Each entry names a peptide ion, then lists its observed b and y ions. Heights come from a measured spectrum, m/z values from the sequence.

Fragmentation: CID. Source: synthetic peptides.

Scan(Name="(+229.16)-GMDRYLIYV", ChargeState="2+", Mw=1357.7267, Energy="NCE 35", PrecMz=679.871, msms={1241.655: (1, "b8"), 1078.592: (14, "b7"), 1072.550: (2, "y8"), 965.508: (9, "b6"), 941.509: (2, "y7"), 852.424: (3, "b5"), 826.482: (35, "y6"), 689.360: (3, "b4"), 670.381: (38, "y5"), 621.331: (100, "b8^2"), 539.799: (47, "b7^2"), 536.778: (1, "y8^2"), 533.259: (35, "b3"), 507.318: (2, "y4"), 483.257: (19, "b6^2"), 471.258: (2, "y7^2"), 426.715: (4, "b5^2"), 418.232: (6, "b2"), 345.184: (9, "b4^2"), 287.192: (1, "b1"), 281.150: (9, "y2")})

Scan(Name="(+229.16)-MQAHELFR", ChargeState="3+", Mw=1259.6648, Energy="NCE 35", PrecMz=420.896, msms={772.410: (2, "y6"), 701.373: (10, "y5"), 697.365: (3, "b4"), 564.314: (100, "y4"), 560.306: (70, "b3"), 543.784: (7, "b7^2"), 489.269: (21, "b2"), 470.250: (20, "b6^2"), 450.738: (1, "y7^2"), 435.271: (48, "y3"), 413.708: (49, "b5^2"), 386.709: (7, "y6^2"), 361.211: (6, "b1"), 351.190: (48, "y5^2"), 349.186: (64, "b4^2"), 322.187: (12, "y2"), 175.119: (7, "y1")})

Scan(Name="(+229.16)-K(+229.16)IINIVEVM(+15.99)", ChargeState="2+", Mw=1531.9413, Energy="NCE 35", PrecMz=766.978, msms={1367.903: (4, "b8"), 1268.834: (15, "b7"), 1139.792: (19, "b6"), 1040.723: (10, "b5"), 927.639: (4, "b4"), 813.596: (5, "b3"), 700.512: (2, "b2"), 684.455: (80, "b8^2"), 634.921: (100, "b7^2"), 587.428: (2, "b1"), 570.399: (30, "b6^2"), 520.865: (20, "b5^2"), 493.233: (2, "y4"), 464.323: (12, "b4^2"), 265.122: (3, "y2")})

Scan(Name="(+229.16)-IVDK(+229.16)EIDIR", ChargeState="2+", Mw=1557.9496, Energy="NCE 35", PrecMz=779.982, msms={1384.845: (5, "b8"), 1271.761: (100, "b7"), 1216.710: (3, "y8"), 1156.734: (3, "b6"), 1117.641: (2, "y7"), 1043.650: (7, "b5"), 1002.615: (16, "y6"), 914.608: (2, "b4"), 692.926: (4, "b8^2"), 645.357: (2, "y5"), 636.384: (4, "b7^2"), 608.859: (2, "y8^2"), 559.324: (2, "y7^2"), 557.350: (20, "b3"), 522.329: (1, "b5^2"), 516.314: (5, "y4"), 501.811: (7, "y6^2"), 442.323: (2, "b2"), 403.230: (1, "y3"), 343.254: (3, "b1"), 288.203: (48, "y2")})

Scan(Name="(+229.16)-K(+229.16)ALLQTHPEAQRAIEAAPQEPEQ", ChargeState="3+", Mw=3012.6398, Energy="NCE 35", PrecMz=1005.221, msms={1763.856: (3, "y16"), 1434.293: (1, "b22^2"), 1321.245: (52, "b20^2"), 1256.724: (12, "b19^2"), 1250.798: (5, "b7"), 1192.694: (1, "b18^2"), 1144.168: (100, "b17^2"), 1122.056: (2, "y20^2"), 1113.740: (3, "b6"), 1108.649: (29, "b16^2"), 1073.131: (20, "b15^2"), 1012.692: (2, "b5"), 1008.610: (2, "b14^2"), 952.068: (3, "b13^2"), 950.961: (3, "y17^2"), 916.549: (5, "b12^2"), 884.633: (1, "b4"), 882.432: (3, "y16^2"), 838.498: (6, "b11^2"), 798.363: (4, "y7"), 774.469: (1, "b10^2"), 771.549: (1, "b3"), 738.951: (1, "b9^2"), 727.326: (16, "y6"), 625.903: (8, "b7^2"), 587.428: (1, "b1"), 557.373: (3, "b6^2"), 506.850: (2, "b5^2"), 373.172: (6, "y3")})

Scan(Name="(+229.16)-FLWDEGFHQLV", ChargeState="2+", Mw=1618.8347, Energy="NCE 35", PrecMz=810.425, msms={1261.620: (9, "b8"), 1243.611: (1, "y10"), 1130.526: (1, "y9"), 1124.561: (16, "b7"), 977.493: (3, "b6"), 920.472: (6, "b5"), 829.420: (4, "y7"), 791.429: (16, "b4"), 751.885: (75, "b10^2"), 700.378: (3, "y6"), 695.343: (100, "b9^2"), 676.402: (2, "b3"), 631.314: (21, "b8^2"), 622.309: (4, "y10^2"), 496.288: (3, "y4"), 490.323: (2, "b2"), 377.239: (1, "b1")})

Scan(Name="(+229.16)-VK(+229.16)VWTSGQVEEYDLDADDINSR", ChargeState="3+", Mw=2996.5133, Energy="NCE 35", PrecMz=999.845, msms={1838.804: (3, "y16"), 1701.958: (3, "b11"), 1653.724: (16, "y14"), 1572.915: (3, "b10"), 1554.655: (28, "y13"), 1443.872: (6, "b9"), 1425.613: (28, "y12"), 1412.208: (22, "b21^2"), 1368.692: (12, "b20^2"), 1344.804: (12, "b8"), 1335.148: (16, "y21^2"), 1311.671: (22, "b19^2"), 1296.570: (50, "y11"), 1255.129: (53, "b18^2"), 1216.745: (9, "b7"), 1197.615: (44, "b17^2"), 1159.724: (6, "b6"), 1156.519: (3, "y20^2"), 1140.102: (28, "b16^2"), 1133.507: (66, "y10"), 1106.985: (6, "y19^2"), 1104.583: (97, "b15^2"), 1072.692: (16, "b5"), 1047.070: (38, "b14^2"), 1018.480: (50, "y9"), 1013.945: (12, "y18^2"), 971.644: (66, "b4"), 963.422: (72, "y17^2"), 933.014: (59, "b12^2"), 919.906: (6, "y16^2"), 905.396: (59, "y8"), 891.395: (9, "y15^2"), 851.482: (100, "b11^2"), 827.366: (9, "y14^2"), 790.369: (81, "y7"), 786.961: (66, "b10^2"), 785.565: (22, "b3"), 777.831: (6, "y13^2"), 722.440: (69, "b9^2"), 719.332: (16, "y6"), 713.310: (9, "y12^2"), 686.497: (9, "b2"), 672.906: (69, "b8^2"), 608.876: (19, "b7^2"), 604.305: (34, "y5"), 580.366: (22, "b6^2"), 567.257: (3, "y10^2"), 536.850: (12, "b5^2"), 489.278: (25, "y4"), 486.326: (16, "b4^2"), 393.286: (6, "b3^2"), 376.194: (41, "y3"), 329.239: (6, "b1")})

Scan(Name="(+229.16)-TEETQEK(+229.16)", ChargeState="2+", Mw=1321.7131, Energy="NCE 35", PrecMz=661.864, msms={992.510: (45, "y6"), 947.452: (84, "b6"), 863.467: (62, "y5"), 818.409: (30, "b5"), 734.425: (89, "y4"), 690.351: (21, "b4"), 633.377: (44, "y3"), 589.303: (92, "b3"), 505.318: (46, "y2"), 496.759: (2, "y6^2"), 460.260: (78, "b2"), 432.237: (16, "y5^2"), 376.276: (100, "y1"), 331.218: (30, "b1")})

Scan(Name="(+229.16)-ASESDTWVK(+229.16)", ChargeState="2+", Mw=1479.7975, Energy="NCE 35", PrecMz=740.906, msms={1180.605: (19, "y8"), 1105.536: (30, "b8"), 1093.573: (7, "y7"), 1006.468: (22, "b7"), 964.530: (25, "y6"), 877.498: (7, "y5"), 820.389: (14, "b6"), 762.471: (80, "y4"), 719.341: (100, "b5"), 661.423: (14, "y3"), 604.314: (6, "b4"), 517.282: (19, "b3"), 475.344: (19, "y2"), 388.239: (5, "b2"), 376.276: (35, "y1"), 301.207: (9, "b1")})

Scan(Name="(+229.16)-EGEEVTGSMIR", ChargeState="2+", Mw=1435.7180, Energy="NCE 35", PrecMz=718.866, msms={1262.614: (44, "b10"), 1149.530: (46, "b9"), 1078.520: (80, "y10"), 1021.498: (11, "y9"), 1018.489: (42, "b8"), 931.457: (19, "b7"), 892.456: (57, "y8"), 874.436: (30, "b6"), 773.388: (66, "b5"), 763.413: (65, "y7"), 674.319: (100, "b4"), 664.345: (39, "y6"), 563.297: (22, "y5"), 545.277: (63, "b3"), 511.253: (2, "y9^2"), 506.276: (7, "y4"), 419.243: (7, "y3"), 416.234: (13, "b2"), 359.213: (37, "b1"), 332.676: (2, "y6^2"), 288.203: (3, "y2")})

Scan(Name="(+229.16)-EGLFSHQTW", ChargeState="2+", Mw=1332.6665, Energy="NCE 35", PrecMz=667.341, msms={1129.584: (1, "b8"), 1028.536: (7, "b7"), 975.468: (2, "y8"), 918.447: (2, "y7"), 900.478: (20, "b6"), 805.363: (2, "y6"), 763.419: (13, "b5"), 676.387: (8, "b4"), 658.294: (100, "y5"), 571.262: (7, "y4"), 565.296: (98, "b8^2"), 529.318: (9, "b3"), 514.772: (77, "b7^2"), 459.727: (18, "y7^2"), 450.742: (14, "b6^2"), 434.203: (2, "y3"), 416.234: (8, "b2"), 359.213: (2, "b1"), 306.145: (3, "y2"), 205.097: (2, "y1")})

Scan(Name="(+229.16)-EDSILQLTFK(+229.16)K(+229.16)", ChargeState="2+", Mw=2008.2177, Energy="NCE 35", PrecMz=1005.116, msms={1651.019: (14, "y10"), 1633.957: (21, "b10"), 1535.993: (55, "y9"), 1448.960: (11, "y8"), 1335.876: (59, "y7"), 1276.699: (7, "b9"), 1222.792: (51, "y6"), 1129.630: (19, "b8"), 1094.734: (73, "y5"), 1028.583: (33, "b7"), 981.650: (92, "y4"), 915.498: (83, "b6"), 880.602: (55, "y3"), 826.013: (49, "y10^2"), 817.482: (43, "b10^2"), 787.440: (66, "b5"), 768.500: (100, "y9^2"), 733.534: (44, "y2"), 724.984: (3, "y8^2"), 674.356: (53, "b4"), 668.442: (12, "y7^2"), 611.900: (9, "y6^2"), 561.272: (45, "b3"), 547.871: (6, "y5^2"), 474.240: (77, "b2"), 376.276: (28, "y1"), 359.213: (12, "b1")})

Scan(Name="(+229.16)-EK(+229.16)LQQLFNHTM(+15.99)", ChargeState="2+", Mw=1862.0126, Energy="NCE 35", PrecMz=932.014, msms={1459.867: (32, "b8"), 1345.824: (26, "b7"), 1198.756: (21, "b6"), 1085.672: (16, "b5"), 957.613: (16, "b4"), 849.491: (68, "b10^2"), 829.555: (11, "b3"), 798.967: (100, "b9^2"), 778.355: (5, "y6"), 752.911: (5, "y10^2"), 730.437: (53, "b8^2"), 716.471: (16, "b2"), 673.416: (11, "b7^2"), 665.271: (5, "y5"), 599.882: (11, "b6^2"), 543.340: (5, "b5^2"), 518.203: (5, "y4")})

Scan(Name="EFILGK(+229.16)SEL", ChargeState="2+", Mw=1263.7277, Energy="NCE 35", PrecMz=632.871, msms={1004.598: (3, "b7"), 988.624: (2, "y7"), 917.566: (5, "b6"), 875.540: (17, "y6"), 762.456: (31, "y5"), 705.434: (5, "y4"), 568.350: (39, "y8^2"), 567.324: (100, "b8^2"), 560.308: (2, "b5"), 503.286: (7, "b4"), 502.803: (11, "b7^2"), 494.816: (14, "y7^2"), 459.287: (4, "b6^2"), 438.274: (15, "y6^2"), 390.202: (9, "b3"), 381.732: (3, "y5^2"), 348.177: (3, "y3"), 277.118: (5, "b2"), 261.145: (2, "y2")})